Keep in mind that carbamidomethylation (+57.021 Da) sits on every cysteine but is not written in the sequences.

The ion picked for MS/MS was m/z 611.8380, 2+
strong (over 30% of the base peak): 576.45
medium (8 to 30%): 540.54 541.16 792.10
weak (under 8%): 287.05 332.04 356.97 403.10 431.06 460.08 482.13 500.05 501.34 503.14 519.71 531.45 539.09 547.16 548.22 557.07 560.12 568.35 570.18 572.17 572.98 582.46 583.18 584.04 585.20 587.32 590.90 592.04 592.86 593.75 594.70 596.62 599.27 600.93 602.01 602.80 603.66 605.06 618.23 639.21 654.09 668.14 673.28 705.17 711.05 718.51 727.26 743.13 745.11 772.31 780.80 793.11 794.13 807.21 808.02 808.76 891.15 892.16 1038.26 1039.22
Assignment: IAFVSSASALEK
Probability correct: 99%
Not ruled out: none
Error: +0.8 ppm
Explained intensity: 14%
Cleavages seen: 6 of 11
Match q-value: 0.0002
Fragment matches: 460.08 y4; 547.16 y5; 618.23 y6; 705.17 y7; 792.10 y8; 332.04 b3; 431.06 b4; 605.06 b6; 500.05 b5-H2O; 403.10 a4; 793.11 y8 isotope

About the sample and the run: Cleaved with trypsin. Peptides were fragmented with CID. Expect fragment mass errors of up to 0.5 m/z.